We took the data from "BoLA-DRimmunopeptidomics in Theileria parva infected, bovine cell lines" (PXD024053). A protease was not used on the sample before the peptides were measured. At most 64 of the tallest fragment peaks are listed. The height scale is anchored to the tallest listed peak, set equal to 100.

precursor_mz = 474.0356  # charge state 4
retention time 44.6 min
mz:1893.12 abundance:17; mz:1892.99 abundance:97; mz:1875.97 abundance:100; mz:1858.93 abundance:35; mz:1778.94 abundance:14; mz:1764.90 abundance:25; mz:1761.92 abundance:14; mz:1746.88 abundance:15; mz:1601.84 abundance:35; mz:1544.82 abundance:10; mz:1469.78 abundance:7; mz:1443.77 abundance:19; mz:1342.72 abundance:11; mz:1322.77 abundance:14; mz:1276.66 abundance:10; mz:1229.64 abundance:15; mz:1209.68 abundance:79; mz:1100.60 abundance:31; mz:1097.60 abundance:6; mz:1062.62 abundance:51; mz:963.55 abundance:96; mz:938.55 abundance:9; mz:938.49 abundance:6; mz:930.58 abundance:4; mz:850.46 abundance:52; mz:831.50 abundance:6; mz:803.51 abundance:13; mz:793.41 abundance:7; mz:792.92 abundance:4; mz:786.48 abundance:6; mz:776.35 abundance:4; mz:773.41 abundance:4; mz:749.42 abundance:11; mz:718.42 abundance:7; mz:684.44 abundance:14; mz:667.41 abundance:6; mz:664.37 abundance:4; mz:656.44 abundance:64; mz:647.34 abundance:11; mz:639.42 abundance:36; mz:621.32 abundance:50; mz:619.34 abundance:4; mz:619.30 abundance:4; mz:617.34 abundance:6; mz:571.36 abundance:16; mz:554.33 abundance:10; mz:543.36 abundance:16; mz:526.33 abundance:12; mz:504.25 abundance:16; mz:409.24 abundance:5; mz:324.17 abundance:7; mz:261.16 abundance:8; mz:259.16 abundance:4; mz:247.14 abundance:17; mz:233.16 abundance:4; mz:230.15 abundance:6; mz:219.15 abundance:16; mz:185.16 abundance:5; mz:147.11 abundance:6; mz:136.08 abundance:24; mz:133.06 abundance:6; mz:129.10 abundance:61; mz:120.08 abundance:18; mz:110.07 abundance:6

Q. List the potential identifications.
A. KSKNILFVITKPDVYK, confident

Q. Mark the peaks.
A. 147.11: y1, 409.24: y3, 621.32: y5, 749.42: y6, 850.46: y7, 963.55: y8, 1062.62: y9, 1209.68: y10, 1322.77: y11, 571.36: b5, 684.44: b6, 930.58: b8, 129.10: y1-18, 554.33: b5-17, 667.41: b6-17, 543.36: a5, 656.44: a6, 1893.12: precursor, 120.08: immonium F, 136.08: immonium Y
Likely also present: KYGTTLEHFAKIGWKN (4+, m/z 474.01): 133.06: y1, 261.16: y2, 504.25: y4, 617.34: y5, 664.37: b6, 793.41: b7, 1100.60: y9, 1229.64: y10, 1276.66: b11, 1342.72: y11, 1443.77: y12, 1544.82: y13, 1601.84: y14, 1764.90: y15